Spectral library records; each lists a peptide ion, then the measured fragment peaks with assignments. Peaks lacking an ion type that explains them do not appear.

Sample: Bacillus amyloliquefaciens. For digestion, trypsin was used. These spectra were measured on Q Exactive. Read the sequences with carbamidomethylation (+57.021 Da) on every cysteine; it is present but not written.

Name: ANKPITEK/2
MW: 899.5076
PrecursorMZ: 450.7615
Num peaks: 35
101.108 2 Imm-K
102.055 6 Imm-E
129.103 100 y(1)-H2O
130.087 21 y(1)-NH3
147.113 31 y(1)
158.093 6 a(2)
169.061 8 b(2)-NH3
183.149 8 PI-CO internal
186.088 8 b(2)
203.103 6 TE-CO internal
211.144 9 PI internal
213.087 2 TE-H2O internal
226.156 4 KP internal
231.098 4 TE internal
243.146 6 NK internal
258.145 8 y(2)-H2O
276.157 7 y(2)
294.180 5 PIT-H2O internal
296.171 3 b(3)-H2O
297.156 9 b(3)-NH3
312.193 7 PIT internal
339.240 2 KPI internal
349.709 4 y(6)-NH3++
358.221 5 y(6)++
359.193 3 y(3)-H2O
377.204 28 y(3)
415.247 5 y(7)++
441.236 12 PITE internal
442.248 8 prec-NH3++
490.287 6 y(4)
569.331 9 y(5)-H2O
587.341 76 y(5)
697.422 3 y(6)-H2O
715.436 15 y(6)
829.474 3 y(7)
How sure: 99%

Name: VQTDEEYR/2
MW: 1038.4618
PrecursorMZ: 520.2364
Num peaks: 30
101.071 4 Imm-Q
112.087 1 Imm-R-NH3
136.075 6 Imm-Y
158.092 5 y(1)-NH3
175.119 17 y(1)
200.138 2 a(2)
211.107 18 b(2)-NH3
217.081 4 TD internal
228.134 19 b(2)
245.076 3 DE internal
321.155 7 y(2)-NH3
328.113 1 TDE-H2O internal
329.180 1 b(3)
338.181 34 y(2)
346.123 1 TDE internal
347.145 2 y(5)-H2O++
374.118 1 DEE internal
449.214 1 y(3)-H2O
461.699 14 y(7)-H2O++
467.224 12 y(3)
475.167 3 TDEE internal
578.254 4 y(4)-H2O
596.266 29 y(4)
693.276 1 y(5)-H2O
711.293 21 y(5)
794.331 3 y(6)-H2O
812.340 100 y(6)
922.382 4 y(7)-H2O
923.372 25 y(7)-NH3
940.404 10 y(7)
How sure: 99%

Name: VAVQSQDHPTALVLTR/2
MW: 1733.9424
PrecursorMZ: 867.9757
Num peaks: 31
110.072 4 Imm-H
143.118 3 a(2)
171.113 27 b(2)
175.118 15 y(1)
228.134 15 VQ internal
270.181 8 b(3)
276.166 15 y(2)
299.170 4 AVQ internal
389.251 7 y(3)
488.319 4 y(4)
504.299 5 y(9)++
601.401 6 y(5)
669.362 18 y(12)++
724.880 20 y(13)-NH3++
728.350 4 b(7)
733.383 6 y(13)++
733.891 8 y(13)++ 13C
782.919 25 y(14)++
818.441 7 y(15)++
837.414 13 a(8)
848.389 4 b(8)-NH3
858.964 15 prec-H2O++
859.459 18 prec-NH3++
865.410 14 b(8)
870.538 100 y(8)
1007.606 43 y(9)
1122.617 18 y(10)
1250.683 7 y(11)
1337.698 22 y(12)
1346.699 6 b(13)
1465.762 5 y(13)
How sure: 99%

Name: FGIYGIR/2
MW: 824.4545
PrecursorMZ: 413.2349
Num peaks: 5
120.081 100 Imm-F
177.102 24 a(2)
205.097 17 b(2)
508.284 18 y(4)
678.382 16 y(6)
How sure: 95%